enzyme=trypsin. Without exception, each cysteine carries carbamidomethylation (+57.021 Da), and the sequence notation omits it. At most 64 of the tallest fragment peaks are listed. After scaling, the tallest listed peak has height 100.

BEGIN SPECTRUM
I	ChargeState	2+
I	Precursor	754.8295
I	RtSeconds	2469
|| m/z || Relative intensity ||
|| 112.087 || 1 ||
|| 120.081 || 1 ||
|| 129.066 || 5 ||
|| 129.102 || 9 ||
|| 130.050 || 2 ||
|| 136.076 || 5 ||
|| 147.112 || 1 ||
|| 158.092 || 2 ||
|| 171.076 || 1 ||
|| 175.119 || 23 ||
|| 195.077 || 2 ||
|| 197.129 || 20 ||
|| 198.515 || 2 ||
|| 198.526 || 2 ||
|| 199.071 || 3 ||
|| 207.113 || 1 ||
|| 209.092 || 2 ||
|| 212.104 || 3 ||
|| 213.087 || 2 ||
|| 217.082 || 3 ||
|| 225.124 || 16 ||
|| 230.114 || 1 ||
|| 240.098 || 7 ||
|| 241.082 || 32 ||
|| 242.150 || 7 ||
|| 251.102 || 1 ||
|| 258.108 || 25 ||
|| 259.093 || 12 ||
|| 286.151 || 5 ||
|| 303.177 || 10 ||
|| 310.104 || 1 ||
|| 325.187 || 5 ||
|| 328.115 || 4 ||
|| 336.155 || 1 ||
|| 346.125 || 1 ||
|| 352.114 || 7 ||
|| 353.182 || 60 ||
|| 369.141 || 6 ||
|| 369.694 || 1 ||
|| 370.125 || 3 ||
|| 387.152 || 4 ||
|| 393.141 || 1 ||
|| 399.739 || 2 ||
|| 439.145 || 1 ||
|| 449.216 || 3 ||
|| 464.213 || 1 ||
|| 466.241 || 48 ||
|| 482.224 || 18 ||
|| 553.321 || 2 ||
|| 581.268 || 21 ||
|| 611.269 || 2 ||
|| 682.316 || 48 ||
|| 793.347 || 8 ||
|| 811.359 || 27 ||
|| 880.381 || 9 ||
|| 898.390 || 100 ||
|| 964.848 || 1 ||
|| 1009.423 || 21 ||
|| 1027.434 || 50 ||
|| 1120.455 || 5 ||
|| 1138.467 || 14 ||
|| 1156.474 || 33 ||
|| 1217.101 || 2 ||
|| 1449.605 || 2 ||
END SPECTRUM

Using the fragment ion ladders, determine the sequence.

Precursor m/z = 754.8295, charge = 2+, neutral mass = 1507.644 Da.

y ions, from the C-terminus, starting at water plus a proton (19.018):
y1 175.119: +156.101 = R
y2 303.177: +128.058 = Q
y3 466.241: +163.064 = Y
y4 581.268: +115.027 = D
y5 682.316: +101.048 = T
y6 811.359: +129.043 = E
y7 898.390: +87.031 = S
y8 1027.434: +129.044 = E
y9 1156.474: +129.040 = E
Last y ion to whole peptide (MH+): 352.18 = a stretch of undetermined residues

Beginning at a proton (1.007), read the b ions from the N-terminus:
b? 225.124: +224.117 = a stretch of undetermined residues
b? 353.182: +128.058 = Q
b? 482.224: +129.042 = E
b? 611.269: +129.045 = E

What the steps support is <gap 224.117>QEESETDYQR; they leave the rest open.

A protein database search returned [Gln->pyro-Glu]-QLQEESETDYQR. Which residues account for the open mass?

Gap 224.117 -> [Gln->pyro-Glu]-QL (224.116)
The whole peptide comes to 1507.643 Da, against 1507.644 measured.

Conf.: 99%
Annotated peaks: 898.390 is y7 | 353.182 is b3 | 1027.434 is y8 | 682.316 is y5 | 466.241 is y3 | 1156.474 is y9 | 241.082 is int(EE-H2O) | 811.359 is y6 | 258.108 is int(QE) | 175.119 is y1 | 581.268 is y4 | 1009.423 is y8-H2O | 197.129 is a2 | 482.224 is b4 | 225.124 is b2 | 1138.467 is y9-H2O | 259.093 is int(EE) | 303.177 is y2 | 880.381 is y7-H2O | 793.347 is y6-H2O | 242.150 is int(LQ) | 240.098 is int(QE-H2O) | 369.141 is int(QEE-H2O) | 136.076 is Y immonium | 325.187 is a3 | 286.151 is y2-NH3 | 328.115 is int(EES-H2O) | 387.152 is int(QEE) | 217.082 is int(ES) | 199.071 is int(ES-H2O) | 449.216 is y3-NH3 | 158.092 is y1-NH3 | 611.269 is b5 | 346.125 is int(EES) | 464.213 is b4-H2O | 207.113 is b2-H2O | 230.114 is int(QE-CO) | 336.155 is b3-NH3 | 112.087 is R-NH3 immonium